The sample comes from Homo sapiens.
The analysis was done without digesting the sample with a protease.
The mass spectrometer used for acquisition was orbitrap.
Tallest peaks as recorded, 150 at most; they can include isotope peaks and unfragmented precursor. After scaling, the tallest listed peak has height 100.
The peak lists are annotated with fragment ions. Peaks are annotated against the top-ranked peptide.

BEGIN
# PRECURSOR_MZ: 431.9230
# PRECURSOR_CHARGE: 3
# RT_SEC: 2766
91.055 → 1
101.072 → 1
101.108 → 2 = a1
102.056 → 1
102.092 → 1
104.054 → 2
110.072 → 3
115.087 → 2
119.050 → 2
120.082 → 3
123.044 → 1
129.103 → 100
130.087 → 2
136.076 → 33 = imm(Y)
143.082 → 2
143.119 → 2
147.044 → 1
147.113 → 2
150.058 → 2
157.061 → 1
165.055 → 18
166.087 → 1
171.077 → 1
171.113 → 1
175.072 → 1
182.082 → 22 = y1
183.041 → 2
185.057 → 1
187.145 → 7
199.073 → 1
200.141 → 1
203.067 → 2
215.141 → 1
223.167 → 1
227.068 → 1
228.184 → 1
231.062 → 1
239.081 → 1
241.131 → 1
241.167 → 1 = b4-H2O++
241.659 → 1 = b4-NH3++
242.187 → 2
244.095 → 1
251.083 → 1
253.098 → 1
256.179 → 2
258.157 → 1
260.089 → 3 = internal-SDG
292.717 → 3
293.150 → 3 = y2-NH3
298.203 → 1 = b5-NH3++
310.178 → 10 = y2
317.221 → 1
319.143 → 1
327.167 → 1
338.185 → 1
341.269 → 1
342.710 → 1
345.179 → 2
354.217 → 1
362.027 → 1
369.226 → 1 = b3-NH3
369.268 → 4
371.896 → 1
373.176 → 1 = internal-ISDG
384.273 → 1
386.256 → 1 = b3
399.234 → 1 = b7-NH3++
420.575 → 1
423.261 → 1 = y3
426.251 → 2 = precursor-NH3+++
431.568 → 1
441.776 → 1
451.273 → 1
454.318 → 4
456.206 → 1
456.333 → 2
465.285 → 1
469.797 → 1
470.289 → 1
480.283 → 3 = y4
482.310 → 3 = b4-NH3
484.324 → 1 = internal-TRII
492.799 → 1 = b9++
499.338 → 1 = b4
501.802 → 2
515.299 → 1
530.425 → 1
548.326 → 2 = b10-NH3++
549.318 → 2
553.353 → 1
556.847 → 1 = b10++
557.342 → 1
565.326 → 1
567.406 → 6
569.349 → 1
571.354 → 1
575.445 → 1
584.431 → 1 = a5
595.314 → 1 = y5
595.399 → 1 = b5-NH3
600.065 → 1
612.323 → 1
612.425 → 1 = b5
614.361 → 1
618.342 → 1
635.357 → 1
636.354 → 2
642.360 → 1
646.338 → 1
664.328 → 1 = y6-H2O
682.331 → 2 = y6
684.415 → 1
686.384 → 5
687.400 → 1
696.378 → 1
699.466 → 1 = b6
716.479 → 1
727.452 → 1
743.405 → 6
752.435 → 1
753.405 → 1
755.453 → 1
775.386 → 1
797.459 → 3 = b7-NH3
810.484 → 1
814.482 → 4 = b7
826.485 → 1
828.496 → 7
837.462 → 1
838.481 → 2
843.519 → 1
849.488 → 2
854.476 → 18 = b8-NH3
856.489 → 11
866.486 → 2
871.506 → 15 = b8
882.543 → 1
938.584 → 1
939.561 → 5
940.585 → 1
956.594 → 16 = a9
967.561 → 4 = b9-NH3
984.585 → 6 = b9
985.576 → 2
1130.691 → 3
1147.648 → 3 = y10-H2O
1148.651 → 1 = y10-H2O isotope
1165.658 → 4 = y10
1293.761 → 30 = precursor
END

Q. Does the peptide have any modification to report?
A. No, nothing to report.

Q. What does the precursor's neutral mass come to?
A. (m/z − 1.00728) × 3 = 1292.747 Da.

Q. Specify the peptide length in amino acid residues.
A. The peptide is 11 residues long.

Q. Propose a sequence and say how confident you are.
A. KTRIISDGLKY
ID confidence: 99%